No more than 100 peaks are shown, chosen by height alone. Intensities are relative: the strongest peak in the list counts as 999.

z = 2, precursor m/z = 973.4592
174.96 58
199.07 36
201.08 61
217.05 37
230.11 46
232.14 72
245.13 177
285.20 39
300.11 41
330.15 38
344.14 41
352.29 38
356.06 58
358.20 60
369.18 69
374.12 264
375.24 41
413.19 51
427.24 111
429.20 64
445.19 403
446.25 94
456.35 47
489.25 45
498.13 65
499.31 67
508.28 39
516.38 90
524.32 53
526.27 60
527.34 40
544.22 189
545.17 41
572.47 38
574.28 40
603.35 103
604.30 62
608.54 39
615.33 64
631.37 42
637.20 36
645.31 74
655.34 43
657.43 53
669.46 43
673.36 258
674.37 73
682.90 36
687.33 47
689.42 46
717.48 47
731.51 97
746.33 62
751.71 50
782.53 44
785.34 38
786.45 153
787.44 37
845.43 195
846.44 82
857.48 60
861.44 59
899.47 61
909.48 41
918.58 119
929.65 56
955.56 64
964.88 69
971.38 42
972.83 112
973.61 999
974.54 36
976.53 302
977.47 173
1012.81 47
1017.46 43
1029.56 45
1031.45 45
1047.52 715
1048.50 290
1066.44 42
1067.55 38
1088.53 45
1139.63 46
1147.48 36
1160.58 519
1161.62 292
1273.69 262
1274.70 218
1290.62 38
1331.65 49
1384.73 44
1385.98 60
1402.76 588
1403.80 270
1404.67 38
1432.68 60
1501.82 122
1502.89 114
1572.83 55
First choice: DEEAVEIIAMNQSFHGR
Posterior probability: 0.99
Also possible: none
Formula: C82H128N24O29S
Theoretical neutral mass: 1944.9000 Da
Mass error: +2.0 ppm
Explained intensity: 65%
Bonds covered: 14 of 16
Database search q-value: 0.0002
Stretches of unproven order: D1-E2, G16-R17
Explained peaks:
- a2, 217.05
- y2, 232.14
- b2, 245.13
- y3-NH3, 352.29
- b3-H2O, 356.06
- y3, 369.18
- b3, 374.12
- b3 iso1, 375.24
- b4-H2O, 427.24
- b4, 445.19
- b4 iso1, 446.25
- y4-NH3, 499.31
- y4, 516.38
- y9(2+), 524.32
- b5-H2O, 526.27
- b5, 544.22
- b5 iso1, 545.17
- y5, 603.35
- a6, 645.31
- b6-H2O, 655.34
- b6, 673.36
- b6 iso1, 674.37
- y6, 731.51
- b7, 786.45
- b7 iso1, 787.44
- y7, 845.43
- y7 iso1, 846.44
- b8, 899.47
- y8, 976.53
- y8 iso1, 977.47
- y9-H2O, 1029.56
- y9, 1047.52
- y9 iso1, 1048.50
- y10, 1160.58
- y10 iso1, 1161.62
- y11, 1273.69
- y11 iso1, 1274.70
- y12-H2O, 1384.73
- y12, 1402.76
- y12 iso1, 1403.80
- y13, 1501.82
- y13 iso1, 1502.89
- y14, 1572.83

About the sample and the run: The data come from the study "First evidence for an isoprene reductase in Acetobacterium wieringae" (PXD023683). Experimental condition: organism: enrichment culture (Acetobacterium wieringae and Comamonas sp.); material: cells; medium: H2/bicarbonate minimal medium; treatment: isoprene; time: 10 days. Proteins were proteolysed with trypsin. Recorded with HCD fragmentation (instrument: Orbitrap Fusion Lumos). Expect fragment mass errors of up to 0.5 m/z.